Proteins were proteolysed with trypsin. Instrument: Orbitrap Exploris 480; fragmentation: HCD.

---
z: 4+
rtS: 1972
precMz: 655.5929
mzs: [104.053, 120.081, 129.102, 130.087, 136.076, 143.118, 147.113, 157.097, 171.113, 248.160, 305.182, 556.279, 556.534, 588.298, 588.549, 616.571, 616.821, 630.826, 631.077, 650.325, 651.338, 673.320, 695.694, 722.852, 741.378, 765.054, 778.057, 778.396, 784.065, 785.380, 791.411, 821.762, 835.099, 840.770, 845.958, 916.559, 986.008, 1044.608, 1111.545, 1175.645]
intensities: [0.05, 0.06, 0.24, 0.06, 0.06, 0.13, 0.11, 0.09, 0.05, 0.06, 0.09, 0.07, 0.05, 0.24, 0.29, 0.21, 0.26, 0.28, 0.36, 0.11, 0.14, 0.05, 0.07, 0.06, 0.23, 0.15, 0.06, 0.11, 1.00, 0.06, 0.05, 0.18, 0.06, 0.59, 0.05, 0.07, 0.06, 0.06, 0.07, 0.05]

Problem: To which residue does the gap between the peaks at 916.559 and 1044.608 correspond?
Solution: The separation is 128.049, consistent with glutamine (Q) at residue mass 128.059.

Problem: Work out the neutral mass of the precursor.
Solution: By the relation M = (m/z − 1.00728) × 4, M is 2618.342 Da.

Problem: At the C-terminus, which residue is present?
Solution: Lysine, i.e. K.

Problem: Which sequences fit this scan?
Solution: VGIGAHDERGAFYAMQTLRQLGTK
Posterior probability: 0.99
Also possible: none close

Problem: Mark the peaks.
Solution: 784.065 y21^3, 840.770 y23^3, 631.077 y23^4 isotope, 588.549 y21^4 isotope, 630.826 y23^4, 616.821 y22^4 isotope, 588.298 y21^4, 129.102 a2, 741.378 y19^3, 616.571 y22^4, 821.762 y22^3, 765.054 y20^3, 651.338 parent-NH3^4, 143.118 int GI-CO, 147.113 y1, 650.325 b7, 157.097 b2, 305.182 y3, 916.559 y8, 1111.545 y19^2, 695.694 y18^3, 120.081 imm. F, 136.076 imm. Y, 248.160 y2, 130.087 y1-NH3, 1044.608 y9, 722.852 b14^2, 171.113 int GI, 104.053 imm. M, 791.411 b22^3, 1175.645 y10